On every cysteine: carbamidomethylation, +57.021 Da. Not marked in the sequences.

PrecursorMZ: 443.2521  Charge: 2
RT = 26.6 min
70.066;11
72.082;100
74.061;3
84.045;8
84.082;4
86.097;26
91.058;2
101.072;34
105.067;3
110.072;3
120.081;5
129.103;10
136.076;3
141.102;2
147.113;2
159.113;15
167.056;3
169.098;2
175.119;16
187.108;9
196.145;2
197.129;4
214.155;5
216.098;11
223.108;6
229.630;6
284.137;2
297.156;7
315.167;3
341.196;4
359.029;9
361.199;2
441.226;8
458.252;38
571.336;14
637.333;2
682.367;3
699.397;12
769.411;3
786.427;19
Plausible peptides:
1. VSQLPWR (0.70)
What each peak is:
175.119 → y1
361.199 → y2
458.252 → y3
571.336 → y4
699.397 → y5
786.427 → y6
187.108 → b2
315.167 → b3
441.226 → y3-NH3
682.367 → y5-NH3
169.098 → b2-H2O
297.156 → b3-H2O
159.113 → a2
216.098 → int(SQ)
70.066 → immonium P
72.082 → immonium V
84.045 → immonium Q-NH3
86.097 → immonium L/I
101.072 → immonium Q

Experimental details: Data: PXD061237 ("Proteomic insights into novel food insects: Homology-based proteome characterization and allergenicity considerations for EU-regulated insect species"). Recorded for this sample: material: dried whole insect powder. Digestion enzyme: trypsin. Instrument used: Q Exactive HF.